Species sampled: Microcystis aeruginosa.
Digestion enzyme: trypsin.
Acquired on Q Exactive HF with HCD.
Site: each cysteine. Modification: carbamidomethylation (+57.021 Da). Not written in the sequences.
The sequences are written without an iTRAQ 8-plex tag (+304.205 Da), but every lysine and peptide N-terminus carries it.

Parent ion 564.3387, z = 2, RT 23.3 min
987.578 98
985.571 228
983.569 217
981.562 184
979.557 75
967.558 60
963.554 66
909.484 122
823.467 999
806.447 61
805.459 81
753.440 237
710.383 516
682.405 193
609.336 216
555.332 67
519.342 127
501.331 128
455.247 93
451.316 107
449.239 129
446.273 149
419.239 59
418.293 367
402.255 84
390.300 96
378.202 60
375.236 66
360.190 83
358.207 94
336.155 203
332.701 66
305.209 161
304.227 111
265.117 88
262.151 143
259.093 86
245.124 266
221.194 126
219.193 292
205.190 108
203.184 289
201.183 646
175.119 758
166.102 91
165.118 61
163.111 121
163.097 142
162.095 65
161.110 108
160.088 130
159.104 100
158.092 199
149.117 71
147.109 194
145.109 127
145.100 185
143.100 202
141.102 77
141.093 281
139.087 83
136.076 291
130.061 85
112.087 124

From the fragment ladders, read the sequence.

Charge 2+ and m/z 564.3387 put the neutral mass of the precursor at 1126.663 Da.

y ions: C-terminus first, starting mass water plus a proton (19.018):
y1 175.119: +156.101 = R
y2 262.151: +87.032 = S
y3 375.236: +113.085 = L/I
y4 446.273: +71.037 = A
y5 609.336: +163.063 = Y
y6 710.383: +101.047 = T
How far from the last y ion to MH+? 417.29 = L/I with the terminal +304.21

Take a proton (1.007) as the start and read the b series from the N-terminus:
b1 418.293: +417.286 = L/I with the terminal +304.21
b2 519.342: +101.049 = T
b3 682.405: +163.063 = Y
b4 753.440: +71.035 = A
From the last b ion to the whole peptide (MH+ - H2O): 356.22 = a gap (residues unknown)

Peptide: LTYAISR | calculated mass: 1126.665 Da. The masses do not tell L from I, so that choice is not read from the ladders.

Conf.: high
Interpreted peaks:
mz,ion
175.119,y1
262.151,y2
375.236,y3
446.273,y4
609.336,y5
710.383,y6
418.293,b1
519.342,b2
682.405,b3
753.440,b4
158.092,y1-NH3
245.124,y2-NH3
358.207,y3-NH3
501.331,b2-H2O
390.300,a1
555.332,precursor-H2O²⁺
336.155,TYA internal
449.239,TYAI internal
112.087,immonium R-NH3
136.076,immonium Y